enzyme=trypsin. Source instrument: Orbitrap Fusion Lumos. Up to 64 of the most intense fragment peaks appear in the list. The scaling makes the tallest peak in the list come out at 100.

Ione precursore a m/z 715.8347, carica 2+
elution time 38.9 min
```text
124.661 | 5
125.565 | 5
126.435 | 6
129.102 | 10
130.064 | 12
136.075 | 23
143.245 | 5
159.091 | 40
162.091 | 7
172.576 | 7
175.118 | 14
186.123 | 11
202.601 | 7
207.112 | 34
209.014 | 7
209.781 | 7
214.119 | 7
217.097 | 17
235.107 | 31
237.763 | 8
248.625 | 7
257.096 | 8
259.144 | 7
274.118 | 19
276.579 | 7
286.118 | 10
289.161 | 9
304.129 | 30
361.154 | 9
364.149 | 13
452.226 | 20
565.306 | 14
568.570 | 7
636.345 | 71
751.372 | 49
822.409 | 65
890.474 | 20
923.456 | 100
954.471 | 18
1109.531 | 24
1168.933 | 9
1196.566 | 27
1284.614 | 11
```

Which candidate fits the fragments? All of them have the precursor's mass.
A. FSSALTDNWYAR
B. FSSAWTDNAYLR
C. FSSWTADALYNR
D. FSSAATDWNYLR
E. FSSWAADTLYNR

C, which is FSSWTADALYNR. Looking at matched b and y ions, we get 4 for A, 6 for B, 11 for C, 5 for D and 8 for E.

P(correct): 99%
Fragment annotation: Y immonium = 136.075; W immonium = 159.091; y(1) = 175.118; a(2) = 207.112; b(2)-H2O = 217.097; b(2) = 235.107; internal SW = 274.118; y(2) = 289.161; b(3)-H2O = 304.129; y(3) = 452.226; y(4) = 565.306; y(5) = 636.345; y(6) = 751.372; y(7) = 822.409; y(8) = 923.456; y(9) = 1109.531; y(10) = 1196.566